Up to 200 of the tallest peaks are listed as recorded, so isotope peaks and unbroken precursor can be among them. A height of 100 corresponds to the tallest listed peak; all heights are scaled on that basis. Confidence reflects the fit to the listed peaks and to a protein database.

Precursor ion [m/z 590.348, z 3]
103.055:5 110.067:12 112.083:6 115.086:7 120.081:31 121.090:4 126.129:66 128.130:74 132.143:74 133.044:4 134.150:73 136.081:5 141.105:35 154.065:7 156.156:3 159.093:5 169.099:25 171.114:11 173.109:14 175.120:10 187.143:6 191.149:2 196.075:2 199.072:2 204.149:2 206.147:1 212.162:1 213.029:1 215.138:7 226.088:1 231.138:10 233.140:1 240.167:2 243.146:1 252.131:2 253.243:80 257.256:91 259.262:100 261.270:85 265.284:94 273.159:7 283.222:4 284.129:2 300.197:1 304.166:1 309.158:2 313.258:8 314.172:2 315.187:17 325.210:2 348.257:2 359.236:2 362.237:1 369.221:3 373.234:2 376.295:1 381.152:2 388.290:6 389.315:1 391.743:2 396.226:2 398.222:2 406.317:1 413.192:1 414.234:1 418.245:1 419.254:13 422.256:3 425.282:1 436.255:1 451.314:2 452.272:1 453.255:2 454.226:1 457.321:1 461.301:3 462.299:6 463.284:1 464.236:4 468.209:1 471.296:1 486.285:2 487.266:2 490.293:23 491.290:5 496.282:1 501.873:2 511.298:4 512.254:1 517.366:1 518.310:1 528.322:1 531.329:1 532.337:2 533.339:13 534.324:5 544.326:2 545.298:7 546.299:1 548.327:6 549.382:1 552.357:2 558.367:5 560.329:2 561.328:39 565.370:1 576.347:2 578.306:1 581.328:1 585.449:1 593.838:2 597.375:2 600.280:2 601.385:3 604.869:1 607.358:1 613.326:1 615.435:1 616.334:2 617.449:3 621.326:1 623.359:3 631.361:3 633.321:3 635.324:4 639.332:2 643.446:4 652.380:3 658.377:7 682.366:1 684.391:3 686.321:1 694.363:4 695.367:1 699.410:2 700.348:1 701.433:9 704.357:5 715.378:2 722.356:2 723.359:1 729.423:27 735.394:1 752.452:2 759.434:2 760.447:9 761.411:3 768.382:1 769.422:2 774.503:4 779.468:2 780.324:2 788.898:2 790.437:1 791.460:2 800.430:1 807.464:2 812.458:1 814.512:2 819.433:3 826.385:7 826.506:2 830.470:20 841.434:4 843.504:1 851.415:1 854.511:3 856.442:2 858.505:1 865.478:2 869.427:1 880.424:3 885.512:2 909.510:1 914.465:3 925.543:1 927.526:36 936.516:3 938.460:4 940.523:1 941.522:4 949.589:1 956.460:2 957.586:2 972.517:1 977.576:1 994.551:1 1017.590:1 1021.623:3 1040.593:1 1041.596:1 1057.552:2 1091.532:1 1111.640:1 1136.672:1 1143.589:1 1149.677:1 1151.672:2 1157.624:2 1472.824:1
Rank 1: [TMTpro]-NAAPALPATLGALER
Est. probability: 99%
Also possible: none close
Calculated mass: 1768.0168 Da | Order not fixed by the main ion series: G11-L13
Annotation:
- 126.129: reporter
- 128.130: reporter
- 132.143: reporter
- 134.150: reporter
- 175.120: y1
- 273.159: y5^2
- 304.166: y2
- 419.254: b1
- 462.299: a2
- 490.293: b2
- 533.339: a3
- 545.298: y5
- 546.299: y5+i
- 561.328: b3
- 631.361: y13-18^2
- 658.377: b4
- 729.423: b5
- 759.434: y7
- 812.458: y8-18
- 830.470: y8
- 909.510: y9-18
- 927.526: y9
- 1040.593: y10
- 1041.596: y10+i
- 1111.640: b9

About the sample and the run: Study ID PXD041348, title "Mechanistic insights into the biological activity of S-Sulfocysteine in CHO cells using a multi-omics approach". Species of origin: Cricetulus griseus. Conditions of this sample: run type: fraction series; strain: CHO-K1 GS; material: cells; extract: tryptic peptides, high pH reversed-phase fraction; fraction: fraction 4. Proteolytic enzyme: trypsin. Measured on timsTOF Pro.